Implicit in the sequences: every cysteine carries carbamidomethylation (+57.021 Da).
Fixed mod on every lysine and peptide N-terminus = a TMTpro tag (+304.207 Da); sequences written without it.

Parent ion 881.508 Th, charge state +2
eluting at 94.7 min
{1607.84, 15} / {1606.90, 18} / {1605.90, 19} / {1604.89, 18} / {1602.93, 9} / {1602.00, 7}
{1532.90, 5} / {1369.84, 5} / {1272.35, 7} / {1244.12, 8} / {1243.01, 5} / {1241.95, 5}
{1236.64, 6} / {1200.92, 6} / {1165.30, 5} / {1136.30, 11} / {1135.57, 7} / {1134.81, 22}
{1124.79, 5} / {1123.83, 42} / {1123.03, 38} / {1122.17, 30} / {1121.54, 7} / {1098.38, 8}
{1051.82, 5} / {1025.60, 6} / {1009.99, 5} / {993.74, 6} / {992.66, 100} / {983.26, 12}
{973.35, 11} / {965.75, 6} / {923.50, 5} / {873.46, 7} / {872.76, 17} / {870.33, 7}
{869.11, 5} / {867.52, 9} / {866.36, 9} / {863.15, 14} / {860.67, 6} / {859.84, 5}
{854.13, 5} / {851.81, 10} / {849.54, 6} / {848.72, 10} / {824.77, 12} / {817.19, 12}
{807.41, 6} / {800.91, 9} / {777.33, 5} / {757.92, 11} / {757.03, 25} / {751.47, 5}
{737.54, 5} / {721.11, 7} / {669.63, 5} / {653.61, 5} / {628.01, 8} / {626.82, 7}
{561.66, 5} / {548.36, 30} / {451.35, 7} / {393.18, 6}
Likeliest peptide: KFVQEEAFR (prob. 90%)
Mods: only the fixed ones
Monoisotopic mass: 1761.0070 Da
Explained intensity: 7%
Bonds covered: 2 of 8
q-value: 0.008
Source protein: Centrosomal protein of 97 kDa (CEP97, Q8IW35)
Neutral mass: 1761.001 Da
Order taken from the database: F2-E6, A7-R9
Fragment annotation: 393.18: y3 | 1025.60: y8 | 737.54: b1 | 1369.84: b6 | 867.52: b2-NH3 | 965.75: b3-H2O | 872.76: prec-H2O++

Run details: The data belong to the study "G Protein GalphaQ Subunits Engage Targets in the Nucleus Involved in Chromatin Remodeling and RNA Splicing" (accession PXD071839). In terms of species, the sample is from Homo sapiens. Sample conditions: strain: HEK293A; material: cells; extract: streptavidin pulldown of biotinylated proteins; multiplexed conditions: Galphaq(Q209L)-TurboID, Galphaq(wild type)-TurboID, TurboID-CaaX control. Enzyme: trypsin. Fragmentation by CID; spectra measured on Orbitrap Fusion. Fragment masses are of low resolution, good to about 0.5 m/z.